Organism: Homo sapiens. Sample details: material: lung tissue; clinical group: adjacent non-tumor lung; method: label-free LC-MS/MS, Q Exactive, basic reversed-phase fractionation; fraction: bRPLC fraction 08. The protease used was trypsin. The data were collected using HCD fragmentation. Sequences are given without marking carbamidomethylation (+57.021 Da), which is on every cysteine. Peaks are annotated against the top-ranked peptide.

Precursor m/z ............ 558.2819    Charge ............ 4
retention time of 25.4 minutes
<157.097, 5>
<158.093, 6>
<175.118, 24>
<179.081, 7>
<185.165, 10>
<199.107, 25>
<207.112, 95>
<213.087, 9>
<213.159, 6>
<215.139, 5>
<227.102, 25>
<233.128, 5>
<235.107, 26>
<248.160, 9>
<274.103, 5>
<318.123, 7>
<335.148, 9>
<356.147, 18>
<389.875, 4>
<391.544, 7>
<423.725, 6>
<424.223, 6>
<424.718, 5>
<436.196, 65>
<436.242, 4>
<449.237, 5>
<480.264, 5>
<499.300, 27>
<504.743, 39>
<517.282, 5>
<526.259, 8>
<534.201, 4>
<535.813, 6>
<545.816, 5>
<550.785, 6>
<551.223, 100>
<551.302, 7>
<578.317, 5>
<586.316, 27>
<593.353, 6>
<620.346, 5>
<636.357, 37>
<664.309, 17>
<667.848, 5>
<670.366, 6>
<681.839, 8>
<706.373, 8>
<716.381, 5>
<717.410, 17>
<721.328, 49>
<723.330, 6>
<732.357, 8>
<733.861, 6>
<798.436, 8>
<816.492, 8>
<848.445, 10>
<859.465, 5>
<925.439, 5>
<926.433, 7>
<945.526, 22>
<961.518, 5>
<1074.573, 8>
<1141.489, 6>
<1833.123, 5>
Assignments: 175.12 = y1; 335.15 = y2; 436.20 = y3; 551.22 = y4; 664.31 = y5; 721.33 = y6; 1141.49 = y10; 499.30 = b4; 636.36 = b5; 424.72 = b7^2+; 961.52 = b8; 158.09 = y1-17; 318.12 = y2-17; 534.20 = y4-17; 716.38 = b6-17; 213.09 = int. PD; 274.10 = int. TDG
Proposed sequence: (+43.01)-VVTRHPDLKTDGFGIDTCR
P(correct): 99%
Theoretical neutral mass: 2229.0960 Da
Precursor error: +1.1 ppm
Cleavages seen: 11 of 18
From protein: Calpain small subunit 1 (CAPNS1, P04632)
Location: 127-145
Species: Homo sapiens
Order not fixed by the main ion series: V1-R4, P6-D7, T10-F13